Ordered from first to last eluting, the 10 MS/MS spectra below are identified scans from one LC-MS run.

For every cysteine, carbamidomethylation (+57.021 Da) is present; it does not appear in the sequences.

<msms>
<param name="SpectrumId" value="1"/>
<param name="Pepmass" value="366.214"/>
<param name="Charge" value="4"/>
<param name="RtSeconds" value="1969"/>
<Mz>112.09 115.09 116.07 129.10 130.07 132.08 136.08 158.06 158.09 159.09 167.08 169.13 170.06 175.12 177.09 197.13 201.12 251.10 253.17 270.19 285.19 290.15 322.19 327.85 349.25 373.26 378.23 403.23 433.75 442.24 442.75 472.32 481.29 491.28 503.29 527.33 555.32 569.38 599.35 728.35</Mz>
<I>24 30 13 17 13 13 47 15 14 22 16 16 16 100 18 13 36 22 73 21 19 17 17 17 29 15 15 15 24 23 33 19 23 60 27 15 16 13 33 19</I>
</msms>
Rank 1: LRPNPERPVIDR, probability 99%
Annotated peaks: immonium R-NH3 = 112.09; y(1)-NH3 = 158.09; internal PV-CO = 169.13; y(1) = 175.12; internal PV = 197.13; b(2)-NH3 = 253.17; b(2) = 270.19; y(2) = 290.15; y(8)^3+ = 327.85; y(6)^2+ = 378.23; y(3) = 403.23; y(7)-H2O^2+ = 433.75; y(7)^2+ = 442.75; b(4) = 481.29; y(8)^2+ = 491.28; y(5) = 599.35

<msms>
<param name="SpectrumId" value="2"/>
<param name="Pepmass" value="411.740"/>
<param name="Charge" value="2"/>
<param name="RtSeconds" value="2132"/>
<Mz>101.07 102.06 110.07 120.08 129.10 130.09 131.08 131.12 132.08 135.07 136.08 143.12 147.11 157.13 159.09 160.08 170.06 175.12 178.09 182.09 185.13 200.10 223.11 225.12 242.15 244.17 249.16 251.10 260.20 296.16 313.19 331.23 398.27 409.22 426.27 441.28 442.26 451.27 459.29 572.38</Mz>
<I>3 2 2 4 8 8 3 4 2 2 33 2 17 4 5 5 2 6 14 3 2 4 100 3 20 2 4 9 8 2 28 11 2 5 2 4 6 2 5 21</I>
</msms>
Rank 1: SYLQAIK, probability 99%
Annotated peaks: immonium Q = 101.07; y(1)-H2O = 129.10; y(1)-NH3 = 130.09; immonium Y = 136.08; y(1) = 147.11; internal AI-CO = 157.13; internal AI = 185.13; internal QA = 200.10; a(2) = 223.11; internal LQ = 242.15; b(2) = 251.10; y(2) = 260.20; internal LQA = 313.19; y(3) = 331.23; internal LQAI = 426.27; y(4)-H2O = 441.28; y(4)-NH3 = 442.26; y(4) = 459.29; y(5) = 572.38

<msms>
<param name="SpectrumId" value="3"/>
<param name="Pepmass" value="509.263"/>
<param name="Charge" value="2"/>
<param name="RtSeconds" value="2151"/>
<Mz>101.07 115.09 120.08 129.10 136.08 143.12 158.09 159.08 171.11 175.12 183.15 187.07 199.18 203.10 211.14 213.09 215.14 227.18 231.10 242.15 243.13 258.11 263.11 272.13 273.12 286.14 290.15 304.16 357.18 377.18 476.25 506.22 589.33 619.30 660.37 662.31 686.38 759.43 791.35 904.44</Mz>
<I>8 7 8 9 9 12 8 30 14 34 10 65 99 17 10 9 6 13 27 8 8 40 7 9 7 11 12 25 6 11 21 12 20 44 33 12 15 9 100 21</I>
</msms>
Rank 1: LIEGDLSDR, probability 99%
Annotated peaks: y(1)-NH3 = 158.09; y(1) = 175.12; a(2) = 199.18; b(2) = 227.18; y(2)-H2O = 272.13; y(2)-NH3 = 273.12; internal GDL = 286.14; y(2) = 290.15; y(3) = 377.18; y(6) = 662.31; y(7) = 791.35; y(8) = 904.44

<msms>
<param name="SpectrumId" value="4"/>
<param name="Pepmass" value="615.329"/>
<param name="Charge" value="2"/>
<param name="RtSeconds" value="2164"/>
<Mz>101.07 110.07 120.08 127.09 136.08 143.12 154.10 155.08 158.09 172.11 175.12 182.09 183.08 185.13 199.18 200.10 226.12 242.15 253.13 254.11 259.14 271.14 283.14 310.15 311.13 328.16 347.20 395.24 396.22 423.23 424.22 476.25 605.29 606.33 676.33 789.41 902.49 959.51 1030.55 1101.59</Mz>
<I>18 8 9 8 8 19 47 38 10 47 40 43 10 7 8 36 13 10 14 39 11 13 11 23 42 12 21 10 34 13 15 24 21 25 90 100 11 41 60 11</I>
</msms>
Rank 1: QAAGIIAEEATR, probability 99%
Annotated peaks: a(1) = 101.07; y(1)-NH3 = 158.09; a(2) = 172.11; y(1) = 175.12; b(2)-H2O = 182.09; b(2)-NH3 = 183.08; internal IA = 185.13; b(2) = 200.10; internal AGI = 242.15; b(3)-H2O = 253.13; b(3)-NH3 = 254.11; y(2)-NH3 = 259.14; b(3) = 271.14; b(4)-H2O = 310.15; b(4)-NH3 = 311.13; b(4) = 328.16; y(3) = 347.20; b(5)-H2O = 423.23; b(5)-NH3 = 424.22; y(4) = 476.25; y(5) = 605.29; parent-H2O^2+ = 606.33; y(6) = 676.33; y(7) = 789.41; y(8) = 902.49; y(9) = 959.51; y(10) = 1030.55; y(11) = 1101.59

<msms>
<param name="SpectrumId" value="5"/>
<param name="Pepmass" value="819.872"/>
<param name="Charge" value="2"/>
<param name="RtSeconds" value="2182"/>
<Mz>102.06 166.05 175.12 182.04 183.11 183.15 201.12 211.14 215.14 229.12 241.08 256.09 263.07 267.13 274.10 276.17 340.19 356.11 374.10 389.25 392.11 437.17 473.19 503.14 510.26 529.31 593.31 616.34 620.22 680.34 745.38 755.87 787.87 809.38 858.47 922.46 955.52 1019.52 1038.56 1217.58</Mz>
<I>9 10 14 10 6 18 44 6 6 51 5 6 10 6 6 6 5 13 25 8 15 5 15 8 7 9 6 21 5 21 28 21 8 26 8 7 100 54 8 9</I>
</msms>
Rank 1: VEEDM[Oxidation]PIESGM[Oxidation]LTR, probability 99%
Annotated peaks: immonium E = 102.06; y(1) = 175.12; internal PI-CO = 183.15; a(2) = 201.12; internal PI = 211.14; internal LT = 215.14; b(2) = 229.12; internal ESG-H2O = 256.09; internal DM[Oxidation] = 263.07; internal ESG = 274.10; y(2) = 276.17; internal PIE = 340.19; internal EDM[Oxidation]-H2O = 374.10; y(3) = 389.25; internal EDM[Oxidation] = 392.11; b(4) = 473.19; y(9)^2+ = 510.26; y(5)-CH4SO = 529.31; y(5) = 593.31; y(6)-CH4SO = 616.34; b(5) = 620.22; y(6) = 680.34; y(7)-CH4SO = 745.38; parent-CH4SO^2+ = 787.87; y(7) = 809.38; y(8)-CH4SO = 858.47; y(8) = 922.46; y(9)-CH4SO = 955.52; y(9) = 1019.52; y(11)-CH4SO = 1217.58

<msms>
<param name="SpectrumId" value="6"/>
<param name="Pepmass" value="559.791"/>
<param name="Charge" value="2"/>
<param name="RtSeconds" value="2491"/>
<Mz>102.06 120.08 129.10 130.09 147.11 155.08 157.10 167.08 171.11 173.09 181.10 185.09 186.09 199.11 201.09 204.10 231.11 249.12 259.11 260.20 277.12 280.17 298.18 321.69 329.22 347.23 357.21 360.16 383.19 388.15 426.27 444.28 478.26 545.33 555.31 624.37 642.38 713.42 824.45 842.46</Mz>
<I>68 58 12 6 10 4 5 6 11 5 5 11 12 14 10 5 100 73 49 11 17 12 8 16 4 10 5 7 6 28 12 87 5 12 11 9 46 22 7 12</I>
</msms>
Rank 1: EFEAPTPSLK, probability 99%
Annotated peaks: a(1) = 102.06; immonium F = 120.08; y(1)-H2O = 129.10; y(1)-NH3 = 130.09; y(1) = 147.11; internal PS-CO = 157.10; internal PS-H2O = 167.08; internal PT-CO = 171.11; internal EA-CO = 173.09; internal PT-H2O = 181.10; internal PS = 185.09; internal PT = 199.11; internal EA = 201.09; a(2) = 249.12; b(2)-H2O = 259.11; y(2) = 260.20; b(2) = 277.12; internal PSL-H2O = 280.17; internal PSL = 298.18; y(6)^2+ = 321.69; y(3)-H2O = 329.22; y(3) = 347.23; y(7)^2+ = 357.21; internal PTPS = 383.19; b(3)-H2O = 388.15; y(4)-H2O = 426.27; y(4) = 444.28; y(5) = 545.33; y(6)-H2O = 624.37; y(6) = 642.38; y(7) = 713.42; y(8)-H2O = 824.45; y(8) = 842.46

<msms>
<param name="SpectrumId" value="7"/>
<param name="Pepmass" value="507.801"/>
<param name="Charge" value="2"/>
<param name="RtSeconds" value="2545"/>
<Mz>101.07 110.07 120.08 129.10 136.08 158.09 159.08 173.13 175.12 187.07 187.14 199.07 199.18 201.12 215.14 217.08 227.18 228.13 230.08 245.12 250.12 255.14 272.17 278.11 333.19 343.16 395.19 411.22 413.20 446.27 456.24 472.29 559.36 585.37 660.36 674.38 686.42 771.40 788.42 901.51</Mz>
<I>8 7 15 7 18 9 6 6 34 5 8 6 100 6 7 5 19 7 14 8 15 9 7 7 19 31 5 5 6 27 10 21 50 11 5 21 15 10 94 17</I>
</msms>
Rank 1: IINDLIASR, probability 99%
Annotated peaks: y(1)-NH3 = 158.09; internal AS = 159.08; y(1) = 175.12; a(2) = 199.18; b(2) = 227.18; internal IN = 228.13; internal ND = 230.08; y(2)-NH3 = 245.12; y(3) = 333.19; internal IND = 343.16; y(4) = 446.27; b(4) = 456.24; y(5) = 559.36; y(6) = 674.38; y(7)-NH3 = 771.40; y(7) = 788.42; y(8) = 901.51

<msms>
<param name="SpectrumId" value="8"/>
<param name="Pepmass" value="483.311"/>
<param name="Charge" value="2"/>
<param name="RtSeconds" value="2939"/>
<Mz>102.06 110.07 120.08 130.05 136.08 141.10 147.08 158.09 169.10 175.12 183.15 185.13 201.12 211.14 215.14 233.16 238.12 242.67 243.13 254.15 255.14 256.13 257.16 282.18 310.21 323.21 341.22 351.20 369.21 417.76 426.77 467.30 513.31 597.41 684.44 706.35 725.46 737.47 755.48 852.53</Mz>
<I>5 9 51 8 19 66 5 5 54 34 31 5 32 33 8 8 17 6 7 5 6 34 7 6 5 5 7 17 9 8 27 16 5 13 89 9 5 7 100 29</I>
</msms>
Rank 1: LPASLPLVR, probability 99%
Annotated peaks: internal PA-CO = 141.10; y(1)-NH3 = 158.09; internal PA = 169.10; y(1) = 175.12; a(2) = 183.15; internal SL = 201.12; b(2) = 211.14; internal PAS-H2O = 238.12; y(4)^2+ = 242.67; internal PAS = 256.13; y(2)-NH3 = 257.16; b(3) = 282.18; internal PLV = 310.21; a(4) = 341.22; b(4)-H2O = 351.20; b(4) = 369.21; y(8)-H2O^2+ = 417.76; y(8)^2+ = 426.77; y(4)-NH3 = 467.30; y(5) = 597.41; y(6) = 684.44; y(7)-H2O = 737.47; y(7) = 755.48; y(8) = 852.53

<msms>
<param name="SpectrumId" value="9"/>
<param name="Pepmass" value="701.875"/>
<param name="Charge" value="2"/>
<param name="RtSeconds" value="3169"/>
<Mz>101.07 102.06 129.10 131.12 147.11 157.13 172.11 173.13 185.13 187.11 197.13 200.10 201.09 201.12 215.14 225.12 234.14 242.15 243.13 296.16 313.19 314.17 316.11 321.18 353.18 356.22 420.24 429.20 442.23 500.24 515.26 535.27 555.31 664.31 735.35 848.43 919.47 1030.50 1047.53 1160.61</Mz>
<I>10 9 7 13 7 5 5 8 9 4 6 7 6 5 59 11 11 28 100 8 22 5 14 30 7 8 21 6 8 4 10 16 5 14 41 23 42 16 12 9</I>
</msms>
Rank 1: LEIQAIAEDVSSK, probability 99%
Annotated peaks: immonium Q = 101.07; immonium E = 102.06; y(1)-H2O = 129.10; y(1) = 147.11; internal AI-CO = 157.13; internal QA-CO = 172.11; internal AI = 185.13; internal VS = 187.11; internal QA = 200.10; internal AE = 201.09; a(2) = 215.14; b(2)-H2O = 225.12; y(2) = 234.14; internal IQ = 242.15; b(2) = 243.13; internal IAE-H2O = 296.16; internal IQA = 313.19; internal IAE = 314.17; internal AED = 316.11; y(3) = 321.18; b(3) = 356.22; y(4) = 420.24; internal IAED = 429.20; internal EIQA = 442.23; y(10)-H2O^2+ = 515.26; y(5) = 535.27; b(5) = 555.31; y(6) = 664.31; y(7) = 735.35; y(8) = 848.43; y(9) = 919.47; y(10)-NH3 = 1030.50; y(10) = 1047.53; y(11) = 1160.61

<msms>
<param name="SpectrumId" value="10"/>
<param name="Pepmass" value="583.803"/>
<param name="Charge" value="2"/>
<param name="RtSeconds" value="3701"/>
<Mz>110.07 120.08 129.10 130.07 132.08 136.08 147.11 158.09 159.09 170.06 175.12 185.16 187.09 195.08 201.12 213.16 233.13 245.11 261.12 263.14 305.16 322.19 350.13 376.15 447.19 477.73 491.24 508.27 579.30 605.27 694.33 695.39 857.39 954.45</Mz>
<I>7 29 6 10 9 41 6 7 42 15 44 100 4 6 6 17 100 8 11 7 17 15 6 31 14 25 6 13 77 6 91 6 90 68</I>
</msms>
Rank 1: LVPYDAWFR, probability 99%
Annotated peaks: immonium F = 120.08; immonium Y = 136.08; y(1)-NH3 = 158.09; immonium W = 159.09; y(1) = 175.12; a(2) = 185.16; b(2) = 213.16; internal PY-CO = 233.13; internal PY = 261.12; y(2)-NH3 = 305.16; y(2) = 322.19; internal YDA = 350.13; internal PYD = 376.15; internal PYDA = 447.19; y(7)^2+ = 477.73; y(3)-NH3 = 491.24; y(3) = 508.27; y(4) = 579.30; y(5) = 694.33; y(6) = 857.39; y(7) = 954.45

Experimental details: Origin (species): Synechococcus elongatus PCC 7942 = FACHB-805. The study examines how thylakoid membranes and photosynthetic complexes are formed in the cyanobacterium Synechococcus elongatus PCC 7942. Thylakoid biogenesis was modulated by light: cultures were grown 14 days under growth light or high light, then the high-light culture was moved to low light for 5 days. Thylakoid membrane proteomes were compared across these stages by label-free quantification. Isolated thylakoid membranes digested in-solution with trypsin (Rapigest, ammonium bicarbonate), C18 StageTip desalting; nanoLC-MS/MS on a Q Exactive in data-dependent top-10 mode; label-free quantification in Progenesis QI. Experimental condition: strain: PCC 7942; material: isolated thylakoid membranes; genotype: wild type; medium: BG11; treatment: growth light (40 µmol photons m-2 s-1); time: 14 days. Protein digestion was performed with trypsin. Instrument of acquisition: Q Exactive.